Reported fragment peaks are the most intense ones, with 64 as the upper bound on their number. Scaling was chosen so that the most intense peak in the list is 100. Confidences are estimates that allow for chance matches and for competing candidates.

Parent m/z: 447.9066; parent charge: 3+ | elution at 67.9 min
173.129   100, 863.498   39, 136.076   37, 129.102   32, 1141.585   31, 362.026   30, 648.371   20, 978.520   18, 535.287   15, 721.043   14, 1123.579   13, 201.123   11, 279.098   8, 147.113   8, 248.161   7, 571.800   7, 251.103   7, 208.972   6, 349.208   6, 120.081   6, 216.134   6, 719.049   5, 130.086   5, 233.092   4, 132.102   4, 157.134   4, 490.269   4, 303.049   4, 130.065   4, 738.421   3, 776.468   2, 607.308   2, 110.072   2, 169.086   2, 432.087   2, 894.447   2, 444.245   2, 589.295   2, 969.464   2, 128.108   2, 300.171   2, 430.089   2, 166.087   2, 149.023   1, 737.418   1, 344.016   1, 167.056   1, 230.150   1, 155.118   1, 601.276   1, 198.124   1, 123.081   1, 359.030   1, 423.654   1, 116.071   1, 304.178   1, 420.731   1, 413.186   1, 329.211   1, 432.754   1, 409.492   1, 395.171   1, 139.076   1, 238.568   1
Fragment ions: 173.13 [a2] | 863.50 [y7] | 136.08 [Imm-Y] | 129.10 [y1-H2O] | 1141.59 [y9] | 648.37 [y5] | 978.52 [y8] | 535.29 [y4] | 1123.58 [y9-H2O] | 201.12 [b2] | 279.10 [internal-YD] | 147.11 [y1] | 248.16 [y2] | 251.10 [internal-YD-CO] | 349.21 [y3] | 216.13 [internal-SK] | 130.09 [y1-NH3] | 776.47 [y6] | 444.25 [internal-DSKI] | 589.30 [b10-H2O^2] | 300.17 [internal-IW] | 230.15 [y2-H2O] | 198.12 [internal-SK-H2O] | 116.07 [y2-NH3^2]
Best match: SLYDSKIWTTK
Match probability: 99%
Mods: none
Error: +0.3 ppm
Intensity explained: 74%
Backbone bonds with an ion: 9 of 10
From protein: Protection of telomeres protein 1 (POT1, Q9NUX5)
Organism: Homo sapiens
Residues the ladder does not order: S1-L2

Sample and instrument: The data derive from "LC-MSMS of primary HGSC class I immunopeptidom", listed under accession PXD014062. Species of origin: Homo sapiens. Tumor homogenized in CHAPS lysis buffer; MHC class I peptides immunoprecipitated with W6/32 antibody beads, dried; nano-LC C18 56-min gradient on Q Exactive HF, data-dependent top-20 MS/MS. Sample details: material: ovarian tumor tissue; clinical group: high-grade serous ovarian carcinoma; extract: MHC class I immunoprecipitated peptides (W6/32). Enzyme field: none; sample not digested. Measurements were performed with Q Exactive HF as the instrument.